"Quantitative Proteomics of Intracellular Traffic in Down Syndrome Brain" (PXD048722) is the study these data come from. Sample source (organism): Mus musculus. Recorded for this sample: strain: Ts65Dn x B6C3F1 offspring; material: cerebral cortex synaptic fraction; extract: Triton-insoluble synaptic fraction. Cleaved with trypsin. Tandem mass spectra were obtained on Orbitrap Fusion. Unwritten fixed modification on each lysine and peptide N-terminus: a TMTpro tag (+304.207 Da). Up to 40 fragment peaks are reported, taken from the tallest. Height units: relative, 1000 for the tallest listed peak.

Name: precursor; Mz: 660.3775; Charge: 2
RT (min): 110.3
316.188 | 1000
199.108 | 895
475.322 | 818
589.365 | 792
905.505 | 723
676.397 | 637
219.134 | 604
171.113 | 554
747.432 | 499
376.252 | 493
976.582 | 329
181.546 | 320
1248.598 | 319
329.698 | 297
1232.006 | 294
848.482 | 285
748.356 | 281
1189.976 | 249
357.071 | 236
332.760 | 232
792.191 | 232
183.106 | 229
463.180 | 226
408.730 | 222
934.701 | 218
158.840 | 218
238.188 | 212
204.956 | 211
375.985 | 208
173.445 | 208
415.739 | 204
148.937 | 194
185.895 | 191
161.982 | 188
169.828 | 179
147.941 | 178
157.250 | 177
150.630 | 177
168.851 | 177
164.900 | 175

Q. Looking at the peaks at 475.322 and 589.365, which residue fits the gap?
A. The gap equals 114.043 and corresponds to asparagine (N), which has a residue mass of 114.043.

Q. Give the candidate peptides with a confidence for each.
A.
1. AVNSATGVPTV	very strong, 99%

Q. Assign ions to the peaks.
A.
219.134 y(2)
316.188 y(3)
376.252 b(1)
475.322 b(2)
589.365 b(3)
676.397 b(4)
747.432 b(5)
848.482 b(6)
905.505 b(7)
171.113 internal PT-CO
199.108 internal PT

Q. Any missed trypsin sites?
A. No missed cleavages.

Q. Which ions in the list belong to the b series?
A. b1, b2, b3, b4, b5, b6 and b7.